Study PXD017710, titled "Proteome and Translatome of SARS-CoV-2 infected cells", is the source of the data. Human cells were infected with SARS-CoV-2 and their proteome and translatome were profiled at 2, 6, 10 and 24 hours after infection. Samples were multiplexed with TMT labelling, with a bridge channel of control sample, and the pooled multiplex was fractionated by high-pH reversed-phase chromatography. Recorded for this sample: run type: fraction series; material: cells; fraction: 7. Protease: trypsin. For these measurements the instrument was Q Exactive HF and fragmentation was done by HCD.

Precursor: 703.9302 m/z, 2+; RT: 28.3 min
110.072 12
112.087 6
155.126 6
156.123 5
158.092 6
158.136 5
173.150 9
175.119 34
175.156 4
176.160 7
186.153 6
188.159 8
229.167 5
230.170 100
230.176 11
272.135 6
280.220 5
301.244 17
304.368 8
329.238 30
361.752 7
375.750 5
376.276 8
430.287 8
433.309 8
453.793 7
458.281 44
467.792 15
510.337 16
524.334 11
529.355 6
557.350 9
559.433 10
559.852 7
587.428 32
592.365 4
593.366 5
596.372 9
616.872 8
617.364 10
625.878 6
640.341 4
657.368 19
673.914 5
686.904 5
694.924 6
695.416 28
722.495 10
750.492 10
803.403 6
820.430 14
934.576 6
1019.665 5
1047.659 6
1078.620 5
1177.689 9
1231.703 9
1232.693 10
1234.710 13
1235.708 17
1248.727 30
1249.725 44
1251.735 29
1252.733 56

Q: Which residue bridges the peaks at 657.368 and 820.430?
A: The step is 163.062; tyrosine (Y) has residue mass 163.063 and matches it.

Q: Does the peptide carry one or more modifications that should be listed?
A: Yes, report a TMT 6/10/11-plex tag on the N-terminus and a TMT 6/10/11-plex tag on K1.

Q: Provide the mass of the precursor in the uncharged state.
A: Multiplying (m/z − 1.00728) by 2 gives a neutral mass of 1405.846 Da.

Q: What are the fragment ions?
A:
175.119 y1 +R
657.368 y6
820.430 y7 +Y
587.428 b1 +(tmt)-K(tmt)
750.492 b2 +Y
934.576 b4 +PS
467.792 b4(2+)
1047.659 b5 +L
524.334 b5(2+)
559.852 b6(2+) +A
616.872 b7(2+) +N
158.092 y1-NH3
272.135 y2-NH3
640.341 y6-NH3
803.403 y7-NH3
559.433 a1
722.495 a2
1019.665 a5
694.924 precursor-H2O(2+)
695.416 precursor-NH3(2+)
112.087 immonium R-NH3
230.170 intact tag

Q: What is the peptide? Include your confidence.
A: (tmt)-K(tmt)YPSLANR (almost certain, 98%)